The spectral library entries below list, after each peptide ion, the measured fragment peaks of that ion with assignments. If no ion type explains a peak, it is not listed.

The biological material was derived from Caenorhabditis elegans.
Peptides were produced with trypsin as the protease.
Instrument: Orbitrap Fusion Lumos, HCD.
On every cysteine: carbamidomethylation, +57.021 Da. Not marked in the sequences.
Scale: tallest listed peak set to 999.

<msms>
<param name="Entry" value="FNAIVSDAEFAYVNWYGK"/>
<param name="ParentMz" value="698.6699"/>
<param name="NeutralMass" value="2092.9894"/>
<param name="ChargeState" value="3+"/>
<productMz>929.455 120.081 667.326 766.389 333.158 1000.498 136.076 204.135 553.284 262.120 367.200 1147.561 947.453 446.242 159.092 147.114 747.371 201.088 377.182 528.287 545.312 129.102</productMz>
<abundance>999 931 931 660 634 476 436 358 354 327 325 304 240 207 194 192 177 177 168 163 156 150</abundance>
<annotation>"y7" "imm. F" "y5" "y6" "b3" "y8" "imm. Y" "y2" "y4" "b2" "y3" "y9" "b9" "b4" "imm. W" "y1" "b7" "int AE" "int YVN" "b5-NH3" "b5" "y1-H2O"</annotation>
</msms>
Chance of being right: 99%

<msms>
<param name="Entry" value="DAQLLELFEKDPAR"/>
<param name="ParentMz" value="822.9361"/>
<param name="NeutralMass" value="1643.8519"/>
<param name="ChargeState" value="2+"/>
<productMz>343.211 1104.586 315.132 1217.657 975.529 862.448 428.216 175.120 187.072 715.375 120.082 227.177</productMz>
<abundance>999 579 491 355 300 273 222 220 155 130 97 93</abundance>
<annotation>"y3" "y9" "b3" "y10" "y8" "y7" "b4" "y1" "b2" "y6" "imm. F" "int LL"</annotation>
</msms>
Chance of being right: 99%